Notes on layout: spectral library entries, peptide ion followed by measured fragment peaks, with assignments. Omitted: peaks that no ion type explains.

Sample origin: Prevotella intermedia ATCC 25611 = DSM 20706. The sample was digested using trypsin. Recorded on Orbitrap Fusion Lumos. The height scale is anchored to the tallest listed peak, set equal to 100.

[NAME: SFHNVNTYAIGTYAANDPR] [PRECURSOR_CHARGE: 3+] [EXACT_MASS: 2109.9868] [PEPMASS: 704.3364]
110.071, 2% "immonium H"
136.075, 26% "immonium Y"
175.119, 5% "y(1)"
207.113, 3% "a(2)"
216.098, 1% "int. NT"
235.107, 2% "b(2)"
237.123, 5% "int. TY-CO"
252.109, 2% "int. HN"
254.162, 1% "y(2)-H2O"
255.145, 4% "y(2)-NH3"
265.118, 2% "int. TY"
272.172, 100% "y(2)"
354.156, 2% "b(3)-H2O"
372.167, 3% "b(3)"
391.682, 3% "b(7)-H2O 2+"
392.179, 2% "b(7)-NH3 2+"
400.687, 2% "b(7) 2+"
473.215, 3% "b(8)-H2O 2+"
482.219, 1% "b(8) 2+"
486.210, 6% "b(4)"
501.242, 2% "y(4)"
508.733, 3% "b(9)-H2O 2+"
509.230, 3% "b(9)-NH3 2+"
517.738, 2% "b(9) 2+"
557.284, 1% "a(5)"
572.278, 10% "y(5)"
585.278, 8% "b(5)"
643.315, 15% "y(6)"
699.321, 5% "b(6)"
782.357, 6% "b(7)-H2O"
789.358, 1% "y(7)-NH3"
800.368, 11% "b(7)"
806.378, 11% "y(7)"
907.425, 5% "y(8)"
945.420, 4% "b(8)-H2O"
946.432, 8% "y(9)-H2O"
963.432, 6% "b(8)"
964.445, 20% "y(9)"
1006.474, 1% "a(9)"
1007.478, 1% "a(9) iso1"
1016.456, 3% "b(9)-H2O"
1017.448, 4% "b(9)-NH3"
1034.468, 20% "b(9)"
1059.520, 2% "y(10)-H2O"
1077.532, 3% "y(10)"
1147.552, 3% "b(10)"
1148.561, 4% "y(11)"
1204.575, 1% "b(11)"
1287.609, 2% "b(12)-H2O"
P(correct): 99%